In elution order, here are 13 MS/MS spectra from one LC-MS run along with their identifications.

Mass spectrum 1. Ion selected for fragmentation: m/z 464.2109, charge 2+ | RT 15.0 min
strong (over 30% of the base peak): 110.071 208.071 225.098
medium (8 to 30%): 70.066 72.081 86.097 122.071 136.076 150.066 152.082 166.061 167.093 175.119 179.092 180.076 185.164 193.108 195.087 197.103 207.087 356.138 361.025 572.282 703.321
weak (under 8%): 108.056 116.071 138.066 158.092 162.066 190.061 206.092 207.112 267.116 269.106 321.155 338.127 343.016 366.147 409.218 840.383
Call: SHMYAYR
Conf.: 0.99
Intensity explained: 52%; Residues whose order the peaks leave open: A5-Y6
Fragment assignments:
- y1 +R, 175.12
- y3 +AY, 409.22
- y4 +Y, 572.28
- y5 +M, 703.32
- y6 +H, 840.38
- b2 +SH, 225.10
- b3 +M, 356.14
- y1-NH3, 158.09
- y2-NH3, 321.16
- b2-H2O, 207.09
- b3-H2O, 338.13
- a2, 197.10
- int(HM), 269.11
- int(MYA), 366.15
- H immonium, 110.07
- Y immonium, 136.08

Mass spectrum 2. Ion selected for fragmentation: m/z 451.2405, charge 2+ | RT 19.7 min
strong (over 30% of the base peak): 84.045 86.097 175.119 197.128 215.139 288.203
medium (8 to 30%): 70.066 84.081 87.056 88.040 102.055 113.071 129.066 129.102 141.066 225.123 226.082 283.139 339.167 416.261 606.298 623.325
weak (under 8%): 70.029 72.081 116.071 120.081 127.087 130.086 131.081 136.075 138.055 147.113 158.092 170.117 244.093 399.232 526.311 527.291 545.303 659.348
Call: ELNEQIR
Conf.: 0.99
Intensity explained: 58%; Residues whose order the peaks leave open: E1-L2
Fragment assignments:
- y1 +R, 175.12
- y2 +I, 288.20
- y3 +Q, 416.26
- y4 +E, 545.30
- y5 +N, 659.35
- y1-NH3, 158.09
- y3-NH3, 399.23
- y4-H2O, 527.29
- b2-H2O, 225.12
- b3-H2O, 339.17
- a1, 102.06
- a2, 215.14
- int(NE-H2O), 226.08
- int(NE), 244.09
- E-H2O immonium, 84.05
- L/I immonium, 86.10
- N immonium, 87.06

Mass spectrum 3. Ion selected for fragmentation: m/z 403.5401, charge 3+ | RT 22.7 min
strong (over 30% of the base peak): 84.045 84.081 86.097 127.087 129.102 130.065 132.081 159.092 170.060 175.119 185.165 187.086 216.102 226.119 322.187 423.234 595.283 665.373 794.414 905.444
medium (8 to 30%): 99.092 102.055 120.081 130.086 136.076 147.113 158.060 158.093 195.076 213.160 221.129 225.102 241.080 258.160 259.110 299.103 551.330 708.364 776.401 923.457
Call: VWEENKTFR
Conf.: 0.98
Intensity explained: 44%; Residues whose order the peaks leave open: V1-W2
Fragment assignments:
- y1 +R, 175.12
- y2 +F, 322.19
- y3 +T, 423.23
- y4 +K, 551.33
- y5 +N, 665.37
- y6 +E, 794.41
- y7 +E, 923.46
- y1-NH3, 158.09
- y6-H2O, 776.40
- y7-H2O, 905.44
- a2, 258.16
- E-H2O immonium, 84.05
- K-NH3 immonium, 84.08
- E immonium, 102.06
- F immonium, 120.08
- W immonium, 159.09

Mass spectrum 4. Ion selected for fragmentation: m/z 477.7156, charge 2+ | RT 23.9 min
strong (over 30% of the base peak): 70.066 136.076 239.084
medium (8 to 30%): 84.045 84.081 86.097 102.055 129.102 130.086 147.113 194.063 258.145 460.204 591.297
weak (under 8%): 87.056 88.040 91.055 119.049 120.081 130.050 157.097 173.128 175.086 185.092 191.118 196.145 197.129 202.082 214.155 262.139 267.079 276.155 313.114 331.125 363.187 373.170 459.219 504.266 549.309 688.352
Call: YCPSIEDK
Conf.: 0.99
Intensity explained: 77%; Residues whose order the peaks leave open: Y1-C2, I5-E6
Fragment assignments:
- y1 +K, 147.11
- y2 +D, 262.14
- y4 +IE, 504.27
- y5 +S, 591.30
- y6 +P, 688.35
- b2 +YC, 267.08
- y1-H2O, 129.10
- y1-NH3, 130.09
- y3-H2O, 373.17
- a2, 239.08
- int(PS-CO), 157.10
- int(PS), 185.09
- P immonium, 70.07
- E-H2O immonium, 84.05
- K-NH3 immonium, 84.08
- L/I immonium, 86.10
- D immonium, 88.04
- E immonium, 102.06
- Y immonium, 136.08

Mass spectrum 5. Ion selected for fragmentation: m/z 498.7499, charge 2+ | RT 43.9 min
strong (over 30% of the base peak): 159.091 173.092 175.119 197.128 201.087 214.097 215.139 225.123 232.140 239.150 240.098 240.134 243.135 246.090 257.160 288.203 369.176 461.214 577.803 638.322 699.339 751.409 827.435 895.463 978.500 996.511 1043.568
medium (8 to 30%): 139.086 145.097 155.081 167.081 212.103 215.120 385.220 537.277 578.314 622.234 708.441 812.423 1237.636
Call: MNLTQFSR
Conf.: 0.90
Intensity explained: 10%; Residues whose order the peaks leave open: M1-N2, Q5-S7
Fragment assignments:
- y1 +R, 175.12
- y4 +QFS, 537.28
- y5 +T, 638.32
- y6 +L, 751.41
- b2 +MN, 246.09

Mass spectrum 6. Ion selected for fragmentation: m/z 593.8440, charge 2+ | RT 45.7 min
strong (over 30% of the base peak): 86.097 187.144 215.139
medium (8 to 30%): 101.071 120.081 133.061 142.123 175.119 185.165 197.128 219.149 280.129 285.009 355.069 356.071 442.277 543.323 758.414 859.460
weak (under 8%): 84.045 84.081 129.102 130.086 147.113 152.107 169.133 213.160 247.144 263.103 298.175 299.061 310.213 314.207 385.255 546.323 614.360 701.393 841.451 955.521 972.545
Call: ITLTGSATGPLR
Conf.: 0.99
Intensity explained: 61%; Residues whose order the peaks leave open: I1-T2, P10-L11
Fragment assignments:
- y1 +R, 175.12
- y3 +PL, 385.26
- y4 +G, 442.28
- y5 +T, 543.32
- y6 +A, 614.36
- y7 +S, 701.39
- y8 +G, 758.41
- y9 +T, 859.46
- y10 +L, 972.55
- b2 +IT, 215.14
- y9-H2O, 841.45
- y10-NH3, 955.52
- b2-H2O, 197.13
- b3-H2O, 310.21
- a2, 187.14
- L/I immonium, 86.10

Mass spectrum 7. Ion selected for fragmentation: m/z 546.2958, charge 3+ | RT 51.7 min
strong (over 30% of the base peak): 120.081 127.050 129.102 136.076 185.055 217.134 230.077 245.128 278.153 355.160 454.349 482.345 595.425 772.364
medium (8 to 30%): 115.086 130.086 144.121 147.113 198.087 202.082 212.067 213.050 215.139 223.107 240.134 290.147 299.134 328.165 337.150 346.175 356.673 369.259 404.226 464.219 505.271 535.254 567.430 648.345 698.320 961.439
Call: RIVLIGGTEYAGEMK
Conf.: 0.99
Intensity explained: 37%; Residues whose order the peaks leave open: R1-V3, G6-E9, G12-E13
Fragment assignments:
- y1 +K, 147.11
- y2 +M, 278.15
- y4 +GE, 464.22
- y5 +A, 535.25
- y6 +Y, 698.32
- b3 +RIV, 369.26
- b4 +L, 482.35
- b5 +I, 595.43
- y1-H2O, 129.10
- y1-NH3, 130.09
- a4, 454.35
- a5, 567.43
- Y immonium, 136.08

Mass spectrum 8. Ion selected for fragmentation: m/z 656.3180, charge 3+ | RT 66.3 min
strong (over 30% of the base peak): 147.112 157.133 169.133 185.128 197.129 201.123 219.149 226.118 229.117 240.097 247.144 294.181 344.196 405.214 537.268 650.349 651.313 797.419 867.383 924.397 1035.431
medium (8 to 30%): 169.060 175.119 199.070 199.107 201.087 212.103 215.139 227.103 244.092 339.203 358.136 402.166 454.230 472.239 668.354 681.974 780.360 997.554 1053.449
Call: LAEGTPVFVEGSENNEFK
Conf.: 0.99
Intensity explained: 83%; Residues whose order the peaks leave open: L1-A2, E3-T5, P6-V7, F8-V9, N15-E16
Fragment assignments:
- y1 +K, 147.11
- y2 +F, 294.18
- y4 +NE, 537.27
- y5 +N, 651.31
- y6 +E, 780.36
- y7 +S, 867.38
- y8 +G, 924.40
- y9 +E, 1053.45
- b2 +LA, 185.13
- b5 +EGT, 472.24
- b7 +PV, 668.35
- y3-H2O, 405.21
- y9-H2O, 1035.43
- b5-H2O, 454.23
- b7-H2O, 650.35
- b8-H2O, 797.42
- a2, 157.13
- int(PV-CO), 169.13
- int(PV), 197.13
- int(TP), 199.11
- int(AE), 201.09
- int(VE-CO), 201.12
- int(VF-CO), 219.15
- int(VE), 229.12
- int(EN), 244.09
- int(VF), 247.14
- int(PVF), 344.20
- int(ENN), 358.14

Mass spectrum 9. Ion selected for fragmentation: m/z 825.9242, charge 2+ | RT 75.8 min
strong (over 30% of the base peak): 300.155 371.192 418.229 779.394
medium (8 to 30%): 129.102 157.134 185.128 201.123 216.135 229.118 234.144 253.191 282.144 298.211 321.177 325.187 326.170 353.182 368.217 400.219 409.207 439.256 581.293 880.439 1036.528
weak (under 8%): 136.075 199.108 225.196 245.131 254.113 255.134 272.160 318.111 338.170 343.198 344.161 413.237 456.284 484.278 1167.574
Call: ADLALMGVTPTYPSSK
Conf.: 0.98
Intensity explained: 83%; Residues whose order the peaks leave open: A1-L3, G7-V8, P10-T11, S15-K16
Fragment assignments:
- y2 +SK, 234.14
- y3 +S, 321.18
- y4 +P, 418.23
- y5 +Y, 581.29
- y7 +PT, 779.39
- y8 +T, 880.44
- y10 +GV, 1036.53
- y11 +M, 1167.57
- b3 +ADL, 300.16
- b4 +A, 371.19
- b5 +L, 484.28
- y1-H2O, 129.10
- y2-H2O, 216.14
- y4-H2O, 400.22
- b3-H2O, 282.14
- b4-H2O, 353.18
- a3, 272.16
- a4, 343.20
- a5, 456.28
- int(LA-CO), 157.13
- int(LA), 185.13
- int(TP), 199.11
- int(VT), 201.12
- int(DL), 229.12
- int(LM), 245.13
- int(LAL), 298.21
- int(DLAL), 413.24
- Y immonium, 136.08

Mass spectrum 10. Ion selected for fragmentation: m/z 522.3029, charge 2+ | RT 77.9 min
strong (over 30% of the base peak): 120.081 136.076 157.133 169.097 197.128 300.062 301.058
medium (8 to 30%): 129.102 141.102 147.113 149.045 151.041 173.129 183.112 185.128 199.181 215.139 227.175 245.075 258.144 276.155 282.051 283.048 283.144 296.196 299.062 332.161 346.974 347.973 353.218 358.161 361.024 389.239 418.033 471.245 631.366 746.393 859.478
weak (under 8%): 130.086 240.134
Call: ALLDEIIEK
Conf.: 0.99
Intensity explained: 28%; Residues whose order the peaks leave open: A1-L2, E5-I6
Fragment assignments:
- y1 +K, 147.11
- y2 +E, 276.16
- y3 +I, 389.24
- y5 +EI, 631.37
- y6 +D, 746.39
- y7 +L, 859.48
- b2 +AL, 185.13
- y1-H2O, 129.10
- y1-NH3, 130.09
- y2-H2O, 258.14
- a2, 157.13
- int(LDE), 358.16
- int(LLDE), 471.25

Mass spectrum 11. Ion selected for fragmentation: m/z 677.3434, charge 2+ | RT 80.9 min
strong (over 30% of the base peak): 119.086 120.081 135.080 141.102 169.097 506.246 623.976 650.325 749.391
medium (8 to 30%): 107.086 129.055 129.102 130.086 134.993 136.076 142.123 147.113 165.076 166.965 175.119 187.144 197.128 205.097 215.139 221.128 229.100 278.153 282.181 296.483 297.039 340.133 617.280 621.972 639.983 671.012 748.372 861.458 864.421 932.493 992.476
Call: ITFGADVTSWTR
Conf.: 0.99
Intensity explained: 25%; Residues whose order the peaks leave open: I1-T2, G4-A5, T8-T11
Fragment assignments:
- y1 +R, 175.12
- y5, 650.33
- y6 +V, 749.39
- y7 +D, 864.42
- y9 +GA, 992.48
- b2 +IT, 215.14
- b2-H2O, 197.13
- a2, 187.14
- F immonium, 120.08

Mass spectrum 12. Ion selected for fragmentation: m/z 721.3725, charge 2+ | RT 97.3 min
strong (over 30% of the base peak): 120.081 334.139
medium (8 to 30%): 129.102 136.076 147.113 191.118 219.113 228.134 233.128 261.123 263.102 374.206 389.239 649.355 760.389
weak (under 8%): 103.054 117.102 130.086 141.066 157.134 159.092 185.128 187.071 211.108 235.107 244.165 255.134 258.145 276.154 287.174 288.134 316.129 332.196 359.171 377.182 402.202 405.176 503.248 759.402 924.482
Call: ADFALFQPYLEK
Conf.: 0.99
Intensity explained: 84%; Residues whose order the peaks leave open: A1-D2, F6-Q7, P8-Y9
Fragment assignments:
- y1 +K, 147.11
- y2 +E, 276.15
- y3 +L, 389.24
- y5 +PY, 649.36
- y7 +FQ, 924.48
- b2 +AD, 187.07
- b3 +F, 334.14
- b4 +A, 405.18
- y1-H2O, 129.10
- y1-NH3, 130.09
- y2-H2O, 258.15
- y6-H2O, 759.40
- y6-NH3, 760.39
- b3-H2O, 316.13
- a4, 377.18
- int(AL-CO), 157.13
- int(AL), 185.13
- int(FA-CO), 191.12
- int(FA), 219.11
- int(PY-CO), 233.13
- int(DF-CO), 235.11
- int(PY), 261.12
- int(DF), 263.10
- int(FAL), 332.20
- int(PYL), 374.21
- int(PYLE), 503.25
- F immonium, 120.08
- Y immonium, 136.08

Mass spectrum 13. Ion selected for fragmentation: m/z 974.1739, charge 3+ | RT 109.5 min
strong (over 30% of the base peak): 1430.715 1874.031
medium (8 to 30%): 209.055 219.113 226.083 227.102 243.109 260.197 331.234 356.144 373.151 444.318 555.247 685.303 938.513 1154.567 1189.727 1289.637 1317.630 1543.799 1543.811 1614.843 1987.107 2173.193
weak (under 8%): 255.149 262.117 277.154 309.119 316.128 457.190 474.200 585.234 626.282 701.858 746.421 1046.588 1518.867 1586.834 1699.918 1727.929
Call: AFNQTGEWLPEETLDAIREYIIAIK
Conf.: 0.90
Intensity explained: 46%; Residues whose order the peaks leave open: A1-F2, N3-E7, P10-D15, A16-I21, I24-K25
Fragment assignments:
- y2 +IK, 260.20
- y3 +A, 331.23
- y4 +I, 444.32
- y10, 1189.73
- y16, 1874.03
- y17 +L, 1987.11
- y18 +W, 2173.19
- b2 +AF, 219.11
- b3-NH3, 316.13
- int(PEE), 356.14
- int(GEW), 373.15
- int(PEET), 457.19
- int(TGEW), 474.20
- int(PEETLD), 685.30

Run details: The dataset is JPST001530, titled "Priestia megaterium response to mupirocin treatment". The biological source of the sample is Priestia megaterium NBRC 15308 = ATCC 14581. Experimental condition: strain: NBRC 15308 (ATCC 14581). The digestion used trypsin. Instrument | Q Exactive.